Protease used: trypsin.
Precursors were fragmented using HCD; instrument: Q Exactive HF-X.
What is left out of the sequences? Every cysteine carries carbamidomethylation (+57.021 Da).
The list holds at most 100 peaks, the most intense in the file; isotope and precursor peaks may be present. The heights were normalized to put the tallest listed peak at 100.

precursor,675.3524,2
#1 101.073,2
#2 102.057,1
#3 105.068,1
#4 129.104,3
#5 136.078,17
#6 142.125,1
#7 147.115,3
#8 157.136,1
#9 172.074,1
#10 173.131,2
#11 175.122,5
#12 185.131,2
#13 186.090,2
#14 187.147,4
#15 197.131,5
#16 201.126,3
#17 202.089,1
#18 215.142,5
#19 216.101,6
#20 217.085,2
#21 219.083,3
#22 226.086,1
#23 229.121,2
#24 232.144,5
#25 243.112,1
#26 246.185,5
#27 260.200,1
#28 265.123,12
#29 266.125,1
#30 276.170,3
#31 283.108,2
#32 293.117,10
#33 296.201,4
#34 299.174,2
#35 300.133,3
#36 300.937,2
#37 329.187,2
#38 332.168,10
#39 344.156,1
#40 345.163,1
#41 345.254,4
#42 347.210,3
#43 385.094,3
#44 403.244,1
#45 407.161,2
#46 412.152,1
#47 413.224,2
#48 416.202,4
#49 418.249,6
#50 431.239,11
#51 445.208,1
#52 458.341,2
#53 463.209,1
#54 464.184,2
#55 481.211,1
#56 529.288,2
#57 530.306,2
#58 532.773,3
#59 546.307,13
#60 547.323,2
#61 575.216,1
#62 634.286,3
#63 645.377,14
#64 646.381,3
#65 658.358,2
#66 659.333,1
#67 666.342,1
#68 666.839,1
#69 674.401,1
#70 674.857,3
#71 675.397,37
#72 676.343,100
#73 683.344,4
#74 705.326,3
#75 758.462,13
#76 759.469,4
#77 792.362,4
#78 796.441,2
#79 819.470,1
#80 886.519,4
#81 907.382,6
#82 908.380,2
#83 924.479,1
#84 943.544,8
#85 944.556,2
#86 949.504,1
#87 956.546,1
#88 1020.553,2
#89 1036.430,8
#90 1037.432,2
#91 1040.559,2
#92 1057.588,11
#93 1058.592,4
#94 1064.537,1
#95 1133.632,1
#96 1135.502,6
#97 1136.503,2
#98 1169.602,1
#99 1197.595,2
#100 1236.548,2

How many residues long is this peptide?
Its length is 12 residues.

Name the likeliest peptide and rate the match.
YENGQLVQAATR
Match confidence: near certain

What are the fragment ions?
imm(Q): 101.07
imm(E): 102.06
imm(Y): 136.08
y1: 175.12
a2: 265.12
a2 isotope: 266.13
y2: 276.17
b2: 293.12
internal GQL: 299.17
internal NGQ: 300.13
y3: 347.21
b3: 407.16
y4: 418.25
b4: 464.18
y5: 546.31
b5-NH3: 575.22
y6: 645.38
y6 isotope: 646.38
precursor-H2O++: 666.34
precursor-H2O++ isotope: 666.84
b6: 705.33
y7: 758.46
y7 isotope: 759.47
y8: 886.52
y9: 943.54
y10-NH3: 1040.56
y10: 1057.59
y10 isotope: 1058.59
y11-NH3: 1169.60
Probable co-eluting peptide: ITVEDSASENER/2 at m/z 675.32, with b2 215.14, y5 634.29, y7 792.36, y8 907.38, y9 1036.43, y10 1135.50, y11 1236.55